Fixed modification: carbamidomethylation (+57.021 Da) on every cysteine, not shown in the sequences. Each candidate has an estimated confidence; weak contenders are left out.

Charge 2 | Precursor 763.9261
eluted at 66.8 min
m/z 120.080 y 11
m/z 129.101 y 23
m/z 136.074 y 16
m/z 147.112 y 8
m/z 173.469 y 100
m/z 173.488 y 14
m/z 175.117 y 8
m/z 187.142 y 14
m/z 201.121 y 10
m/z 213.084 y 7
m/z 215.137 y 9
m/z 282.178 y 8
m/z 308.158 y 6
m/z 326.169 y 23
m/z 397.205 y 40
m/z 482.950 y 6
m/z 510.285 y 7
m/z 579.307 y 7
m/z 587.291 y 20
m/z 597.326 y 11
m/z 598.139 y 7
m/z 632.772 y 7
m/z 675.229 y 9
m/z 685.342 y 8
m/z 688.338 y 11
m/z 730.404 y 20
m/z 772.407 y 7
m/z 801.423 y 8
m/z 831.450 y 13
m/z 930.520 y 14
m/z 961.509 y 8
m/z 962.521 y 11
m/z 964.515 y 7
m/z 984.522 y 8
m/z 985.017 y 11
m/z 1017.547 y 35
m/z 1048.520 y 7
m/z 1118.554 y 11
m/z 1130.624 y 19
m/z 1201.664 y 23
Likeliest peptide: DPIAISVTPSNSVVK (high, 99%)
Modified residues: none | Calculated mass: 1525.8352 Da | Matched intensity: 45% | Protein: Neural cell adhesion molecule L1 (H4Q32_024888, A0ABQ8KZH8) | Organism: Labeo rohita | Observed mass: 1525.838 Da
Marked peaks:
m/z 120.080 y 11 id ?
m/z 129.101 y 23 id y(1)-H2O
m/z 136.074 y 16 id ?
m/z 147.112 y 8 id y(1)
m/z 173.469 y 100 id ?
m/z 173.488 y 14 id ?
m/z 175.117 y 8 id ?
m/z 187.142 y 14 id ?
m/z 201.121 y 10 id ?
m/z 213.084 y 7 id b(2)
m/z 215.137 y 9 id ?
m/z 282.178 y 8 id int(PIA)
m/z 308.158 y 6 id b(3)-H2O
m/z 326.169 y 23 id b(3)
m/z 397.205 y 40 id b(4)
m/z 482.950 y 6 id ?
m/z 510.285 y 7 id b(5)
m/z 579.307 y 7 id b(6)-H2O
m/z 587.291 y 20 id ?
m/z 597.326 y 11 id b(6)
m/z 598.139 y 7 id ?
m/z 632.772 y 7 id ?
m/z 675.229 y 9 id ?
m/z 685.342 y 8 id ?
m/z 688.338 y 11 id ?
m/z 730.404 y 20 id y(7)
m/z 772.407 y 7 id ?
m/z 801.423 y 8 id ?
m/z 831.450 y 13 id y(8)
m/z 930.520 y 14 id y(9)
m/z 961.509 y 8 id ?
m/z 962.521 y 11 id ?
m/z 964.515 y 7 id ?
m/z 984.522 y 8 id ?
m/z 985.017 y 11 id ?
m/z 1017.547 y 35 id y(10)
m/z 1048.520 y 7 id ?
m/z 1118.554 y 11 id ?
m/z 1130.624 y 19 id y(11)
m/z 1201.664 y 23 id y(12)
Another precursor seems to contribute: M(ox)FGGPGYLTPPMSR, charge 2, m/z 763.86; its peaks: y(1) 175.117, y(5) 587.291, y(6) 688.338, y(7) 801.423, y(10) 1118.554

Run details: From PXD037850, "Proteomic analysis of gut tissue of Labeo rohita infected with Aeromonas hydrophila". Derived from Labeo rohita. Proteins were proteolysed with trypsin. Fragment spectra were generated by HCD and measured on Orbitrap Fusion.